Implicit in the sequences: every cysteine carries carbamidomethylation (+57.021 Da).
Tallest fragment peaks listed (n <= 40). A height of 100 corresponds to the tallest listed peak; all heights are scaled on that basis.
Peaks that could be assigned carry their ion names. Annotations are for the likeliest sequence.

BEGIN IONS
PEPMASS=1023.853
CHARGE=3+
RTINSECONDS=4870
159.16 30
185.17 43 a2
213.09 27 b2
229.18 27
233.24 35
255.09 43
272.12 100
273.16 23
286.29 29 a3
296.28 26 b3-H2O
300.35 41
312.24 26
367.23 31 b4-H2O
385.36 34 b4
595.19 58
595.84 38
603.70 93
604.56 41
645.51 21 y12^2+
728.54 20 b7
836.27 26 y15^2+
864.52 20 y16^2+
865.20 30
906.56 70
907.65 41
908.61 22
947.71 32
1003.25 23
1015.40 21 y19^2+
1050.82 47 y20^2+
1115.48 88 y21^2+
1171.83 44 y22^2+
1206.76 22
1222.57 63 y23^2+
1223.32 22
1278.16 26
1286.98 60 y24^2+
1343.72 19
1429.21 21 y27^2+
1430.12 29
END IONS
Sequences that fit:
- IVTALETLEAEATGPFHPDAPKEAGTFEK (0.90)
Modified residues: none | Formula: C138H213N33O46 | Calculated mass: 3068.5342 Da | Backbone bonds with an ion: 11 of 28 | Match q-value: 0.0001 | From protein: coproporphyrinogen oxidase (hemF, A0A2N9AY61) | Organism: Methylorubrum extorquens | Residues the ladder does not order: I1-V2, T3-A4, E11-T13, P15-H17, P18-K29

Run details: Species of origin: Methylorubrum extorquens PA1. Conditions of this sample: strain: PA1; material: bacterial cells. Proteins were proteolysed with trypsin. Spectra were recorded on Orbitrap Fusion using HCD fragmentation. Fragments were measured at unit resolution, so match them within 0.5 m/z.